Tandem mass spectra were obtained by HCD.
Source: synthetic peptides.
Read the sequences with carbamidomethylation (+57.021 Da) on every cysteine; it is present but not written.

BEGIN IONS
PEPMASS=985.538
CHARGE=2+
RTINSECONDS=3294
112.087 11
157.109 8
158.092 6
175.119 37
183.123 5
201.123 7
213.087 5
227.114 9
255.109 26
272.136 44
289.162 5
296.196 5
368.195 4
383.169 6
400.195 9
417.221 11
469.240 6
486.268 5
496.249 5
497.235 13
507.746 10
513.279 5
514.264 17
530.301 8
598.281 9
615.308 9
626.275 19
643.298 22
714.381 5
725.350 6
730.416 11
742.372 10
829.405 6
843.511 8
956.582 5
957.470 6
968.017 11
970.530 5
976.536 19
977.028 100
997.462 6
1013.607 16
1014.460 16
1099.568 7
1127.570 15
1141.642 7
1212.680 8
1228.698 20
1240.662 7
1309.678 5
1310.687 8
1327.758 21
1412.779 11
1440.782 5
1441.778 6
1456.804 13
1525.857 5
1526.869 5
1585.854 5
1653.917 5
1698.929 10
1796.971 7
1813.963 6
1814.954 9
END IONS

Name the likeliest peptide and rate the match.
1) RDIEEVSQGLLSLLGANR (prob. 99%)

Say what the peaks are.
prec-NH3++ at 977.028 | b(2)+ at 272.136 | y(1)+ at 175.119 | b(2)-NH3+ at 255.109 | b(5)+ at 643.298 | y(13)+ at 1327.758 | y(12)+ at 1228.698 | prec-H2O++ at 976.536 | b(5)-NH3+ at 626.275 | b(4)+ at 514.264 | y(10)+ at 1013.607 | b(10)+ at 1127.570 | y(14)+ at 1456.804 | b(4)-NH3+ at 497.235 | imm(R-NH3) at 112.087 | y(7)+ at 730.416 | y(4)+ at 417.221 | a(13)+ at 1412.779 | b(9)++ at 507.746 | y(16)+ at 1698.929 | b(6)+ at 742.372 | a(5)+ at 615.308 | y(17)+ isotope at 1814.954 | y(4)-NH3+ at 400.195 | y(1)-H2O+ at 157.109 | y(5)+ at 530.301 | y(8)+ at 843.511 | b(12)-H2O+ isotope at 1310.687 | a(10)+ at 1099.568 | int(LS) at 201.123 | b(11)+ at 1240.662 | y(17)-NH3+ at 1796.971 | y(17)+ at 1813.963 | y(1)-NH3+ at 158.092 | b(8)+ at 957.470 | b(6)-NH3+ at 725.350 | b(7)+ at 829.405 | b(9)-NH3+ at 997.462 | b(13)+ isotope at 1441.778 | b(13)+ at 1440.782 | b(12)-H2O+ at 1309.678 | y(5)-NH3+ at 513.279 | y(9)+ at 956.582 | a(6)+ at 714.381 | y(2)+ at 289.162 | y(15)+ at 1585.854 | b(4)-H2O+ at 496.249 | a(4)+ at 486.268 | b(3)-NH3+ at 368.195

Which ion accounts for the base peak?
The annotation at m/z 977.028 is prec-NH3++, which stands for the whole peptide after loss of ammonia.